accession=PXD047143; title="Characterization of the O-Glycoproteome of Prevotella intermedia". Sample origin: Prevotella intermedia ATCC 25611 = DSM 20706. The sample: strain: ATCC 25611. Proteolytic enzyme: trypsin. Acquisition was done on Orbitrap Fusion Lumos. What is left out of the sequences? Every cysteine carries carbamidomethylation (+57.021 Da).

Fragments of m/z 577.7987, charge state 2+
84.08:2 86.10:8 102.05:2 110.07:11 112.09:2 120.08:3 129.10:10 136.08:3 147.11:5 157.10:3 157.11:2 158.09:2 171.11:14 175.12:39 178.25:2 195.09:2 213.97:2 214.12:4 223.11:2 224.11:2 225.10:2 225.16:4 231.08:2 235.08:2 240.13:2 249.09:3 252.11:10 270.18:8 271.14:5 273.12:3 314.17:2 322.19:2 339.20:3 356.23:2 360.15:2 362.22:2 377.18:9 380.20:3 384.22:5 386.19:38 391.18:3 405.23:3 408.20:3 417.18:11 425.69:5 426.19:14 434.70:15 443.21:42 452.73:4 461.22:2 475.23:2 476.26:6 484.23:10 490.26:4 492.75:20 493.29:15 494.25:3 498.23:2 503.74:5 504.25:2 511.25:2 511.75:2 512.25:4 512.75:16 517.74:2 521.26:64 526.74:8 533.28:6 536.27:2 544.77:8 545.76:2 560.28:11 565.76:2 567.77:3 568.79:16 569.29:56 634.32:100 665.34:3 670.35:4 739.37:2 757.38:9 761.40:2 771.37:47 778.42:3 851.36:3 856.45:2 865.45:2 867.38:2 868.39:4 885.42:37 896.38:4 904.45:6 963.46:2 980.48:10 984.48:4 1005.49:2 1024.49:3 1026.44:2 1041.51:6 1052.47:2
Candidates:
1. IGVNHGSLSDR: 99%
Mods: none
Molecular formula: C47H79N17O17
Calculated monoisotopic mass: 1153.5840 Da
Matched intensity: 76%
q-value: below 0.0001
Species: Prevotella intermedia
Observed mass: 1153.583 Da
Residues the ladder does not order: G6-S7
Fragment assignments: 175.12 y1; 377.18 y3; 490.26 y4; 634.32 y6; 771.37 y7; 386.19 y7^2+; 885.42 y8; 443.21 y8^2+; 984.48 y9; 492.75 y9^2+; 1041.51 y10; 521.26 y10^2+; 171.11 b2; 270.18 b3; 384.22 b4; 665.34 b7; 778.42 b8; 865.45 b9; 980.48 b10; 157.11 y1-H2O; 158.09 y1-NH3; 273.12 y2-NH3; 360.15 y3-NH3; 868.39 y8-NH3; 434.70 y8-NH3^2+; 484.23 y9-NH3^2+; 1024.49 y10-NH3; 512.25 y10-H2O^2+; 512.75 y10-NH3^2+; 761.40 b8-NH3; 963.46 b10-NH3; 356.23 a4; 568.79 precursor-H2O^2+; 569.29 precursor-NH3^2+; 129.10 internal GV-CO; 157.10 internal GV; 195.09 internal HG; 214.12 internal VN; 224.11 internal NH-CO; 252.11 internal NH; 271.14 internal GVN; 408.20 internal GVNH; 86.10 Imm-L/I; 110.07 Imm-H; 112.09 Imm-R-NH3